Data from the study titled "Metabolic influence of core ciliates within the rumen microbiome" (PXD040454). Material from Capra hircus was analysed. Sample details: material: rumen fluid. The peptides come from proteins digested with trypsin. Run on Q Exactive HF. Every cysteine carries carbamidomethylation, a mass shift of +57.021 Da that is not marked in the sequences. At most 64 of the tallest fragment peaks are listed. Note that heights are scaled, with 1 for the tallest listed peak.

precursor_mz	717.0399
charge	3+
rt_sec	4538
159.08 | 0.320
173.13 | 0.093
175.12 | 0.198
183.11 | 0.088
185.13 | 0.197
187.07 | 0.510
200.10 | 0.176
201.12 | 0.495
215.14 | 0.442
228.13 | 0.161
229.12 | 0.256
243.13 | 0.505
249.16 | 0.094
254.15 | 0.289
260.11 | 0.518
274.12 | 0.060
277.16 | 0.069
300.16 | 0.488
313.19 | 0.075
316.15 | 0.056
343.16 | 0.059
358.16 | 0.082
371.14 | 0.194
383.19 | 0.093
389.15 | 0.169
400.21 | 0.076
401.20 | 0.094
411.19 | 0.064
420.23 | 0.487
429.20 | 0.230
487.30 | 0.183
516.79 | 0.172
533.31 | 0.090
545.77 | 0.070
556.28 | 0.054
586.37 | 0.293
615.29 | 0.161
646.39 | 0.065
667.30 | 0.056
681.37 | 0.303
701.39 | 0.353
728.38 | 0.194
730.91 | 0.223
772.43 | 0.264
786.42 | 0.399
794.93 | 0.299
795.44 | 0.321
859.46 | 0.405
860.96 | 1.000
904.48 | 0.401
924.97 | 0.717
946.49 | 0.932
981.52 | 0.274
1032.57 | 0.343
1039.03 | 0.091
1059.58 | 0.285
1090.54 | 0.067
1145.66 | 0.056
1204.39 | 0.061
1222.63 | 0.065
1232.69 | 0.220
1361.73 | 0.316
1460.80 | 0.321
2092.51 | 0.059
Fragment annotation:
y3 +CLK	420.23
y4 +I	533.31
y5 +L	646.39
y7 +EE	904.48
y8 +K	1032.57
y8^2+	516.79
y9 +L	1145.66
y10 +S	1232.69
y11 +E	1361.73
y11^2+	681.37
y12 +V	1460.80
y12^2+	730.91
y13^2+ +Q	794.93
y15^2+ +EM	924.97
y16^2+ +L	981.52
y17^2+ +D	1039.03
b2 +AD	187.07
b3 +L	300.16
b4 +E	429.20
y13-NH3^2+	786.42
b4-H2O	411.19
a2	159.08
a4	401.20
internal-SL-CO	173.13
internal-SL-H2O	183.11
internal-SL	201.12
internal-LE-CO	215.14
internal-QV	228.13
internal-DL	229.12
internal-LE	243.13
internal-MQ	260.11
internal-IC	274.12
internal-VES	316.15
internal-DLE	358.16
internal-EMQ-H2O	371.14
internal-EMQ	389.15
y13^2+ isotope	795.44
Best candidate: ADLEMQVESLKEELICLK via the M+1 peak (very high)
Mods: only the fixed ones
Matched intensity: 63%
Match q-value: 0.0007
Protein: Keratin 36 (KRT36, A0A452FUX2)
Taxon: Capra hircus
Residues whose order the peaks leave open: C16-K18